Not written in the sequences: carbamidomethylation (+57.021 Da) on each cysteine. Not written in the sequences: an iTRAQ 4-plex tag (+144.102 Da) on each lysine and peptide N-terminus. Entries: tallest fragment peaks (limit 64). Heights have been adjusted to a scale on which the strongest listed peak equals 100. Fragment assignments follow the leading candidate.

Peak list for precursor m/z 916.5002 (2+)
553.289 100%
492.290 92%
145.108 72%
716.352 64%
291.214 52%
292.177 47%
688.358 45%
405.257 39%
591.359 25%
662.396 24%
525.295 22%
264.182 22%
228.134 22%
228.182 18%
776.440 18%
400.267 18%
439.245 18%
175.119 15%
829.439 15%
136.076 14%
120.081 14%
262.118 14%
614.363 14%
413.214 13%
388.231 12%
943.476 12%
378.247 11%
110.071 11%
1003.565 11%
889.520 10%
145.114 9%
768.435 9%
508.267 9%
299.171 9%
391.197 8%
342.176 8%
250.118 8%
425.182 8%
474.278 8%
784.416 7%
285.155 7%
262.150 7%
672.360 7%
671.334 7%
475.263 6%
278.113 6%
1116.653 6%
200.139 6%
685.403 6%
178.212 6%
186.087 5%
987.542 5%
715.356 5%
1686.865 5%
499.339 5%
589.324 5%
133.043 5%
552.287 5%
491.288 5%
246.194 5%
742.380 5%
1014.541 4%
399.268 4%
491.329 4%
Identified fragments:
| m/z | ion |
|---|---|
| 291.214 | y1 |
| 405.257 | y2 |
| 492.290 | y3 |
| 591.359 | y4 |
| 662.396 | y5 |
| 776.440 | y6 |
| 889.520 | y7 |
| 1003.565 | y8 |
| 1116.653 | y9 |
| 292.177 | b1 |
| 439.245 | b2 |
| 553.289 | b3 |
| 716.352 | b4 |
| 829.439 | b5 |
| 943.476 | b6 |
| 388.231 | y2-NH3 |
| 474.278 | y3-H2O |
| 475.263 | y3-NH3 |
| 264.182 | a1 |
| 525.295 | a3 |
| 688.358 | a4 |
| 186.087 | int(NA) |
| 200.139 | int(IN-CO) |
| 228.134 | int(IN) |
| 250.118 | int(NY-CO) |
| 262.118 | int(FN) |
| 278.113 | int(NY) |
| 285.155 | int(NAV) |
| 299.171 | int(LNA) |
| 342.176 | int(NLN) |
| 391.197 | int(NYI) |
| 413.214 | int(NLNA) |
| 425.182 | int(FNY) |
| 120.081 | immonium F |
| 136.076 | immonium Y |
| 145.108 | whole tag |
Peptide: FFNYINLNAVSNK (prob. 0.99)
Modifications: only the fixed ones | Elemental formula: C80[13C]6H130N20[15N]2O22 | Calculated mass: 1830.9872 Da | Precursor mass error: -0.7 ppm | Intensity explained: 80%

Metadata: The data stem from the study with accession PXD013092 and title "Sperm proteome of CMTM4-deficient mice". Organism: Mus musculus. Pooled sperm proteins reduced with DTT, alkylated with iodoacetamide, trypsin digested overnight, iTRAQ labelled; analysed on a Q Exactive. Conditions of this sample: material: sperm; itraq mix: Cmtm4 knockout and wild type. Protease used: trypsin. Instrument used: Q Exactive.